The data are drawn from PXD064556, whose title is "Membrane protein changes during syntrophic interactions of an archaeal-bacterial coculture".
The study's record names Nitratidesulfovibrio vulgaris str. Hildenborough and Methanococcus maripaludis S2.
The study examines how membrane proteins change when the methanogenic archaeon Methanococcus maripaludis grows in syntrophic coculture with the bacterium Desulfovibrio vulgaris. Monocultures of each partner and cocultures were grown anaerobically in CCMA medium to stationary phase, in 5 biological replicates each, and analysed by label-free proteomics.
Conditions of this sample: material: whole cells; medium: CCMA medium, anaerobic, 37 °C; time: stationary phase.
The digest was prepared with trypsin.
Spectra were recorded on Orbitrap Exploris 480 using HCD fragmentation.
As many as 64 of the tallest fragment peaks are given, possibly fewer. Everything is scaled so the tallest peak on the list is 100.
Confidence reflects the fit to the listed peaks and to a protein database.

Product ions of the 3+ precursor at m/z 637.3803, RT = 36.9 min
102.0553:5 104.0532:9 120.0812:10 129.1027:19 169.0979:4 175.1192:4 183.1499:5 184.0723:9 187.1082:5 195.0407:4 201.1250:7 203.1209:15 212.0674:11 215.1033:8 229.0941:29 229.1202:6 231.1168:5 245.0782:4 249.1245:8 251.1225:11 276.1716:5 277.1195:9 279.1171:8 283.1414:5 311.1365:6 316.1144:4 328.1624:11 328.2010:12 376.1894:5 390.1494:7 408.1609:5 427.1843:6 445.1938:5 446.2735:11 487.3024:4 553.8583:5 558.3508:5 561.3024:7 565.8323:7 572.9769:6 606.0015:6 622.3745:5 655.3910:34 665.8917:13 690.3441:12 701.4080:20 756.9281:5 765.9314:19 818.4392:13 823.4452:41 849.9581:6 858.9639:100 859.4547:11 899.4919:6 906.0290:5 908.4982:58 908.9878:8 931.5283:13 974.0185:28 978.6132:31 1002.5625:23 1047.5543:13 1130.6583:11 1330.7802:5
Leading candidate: VDETVLFKPLLPAQIAR
How sure: near certain
Modified residues: none
Formula: C89H148N22O24
Precursor error: +8.0 ppm
Intensity explained: 17%
Bonds covered: 8 of 16
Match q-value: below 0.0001
Protein's organism: Nitratidesulfovibrio vulgaris
Measured neutral mass: 1909.119 Da
Order taken from the database: E3-T4, V5-F7, P9-L11, P12-A13, Q14-A16
Labelled peaks:
102.0553 imm E
120.0812 imm F
175.1192 y1
187.1082 a2
215.1033 b2
328.2010 y6 2+
427.1843 b4-H2O
445.1938 b4
487.3024 y4
553.8583 y10 2+
655.3910 y6
906.0290 y16 2+
978.6132 y9
Probable co-eluting peptide: NNVEFMVADEASLKALKEDLASR [z=4] - b2 229.0941, b3 328.1624, y4 446.2735, y5 561.3024, y6 690.3441, y7 818.4392, y8 931.5283, y9 1002.5625, y10 1130.6583, y12 1330.7802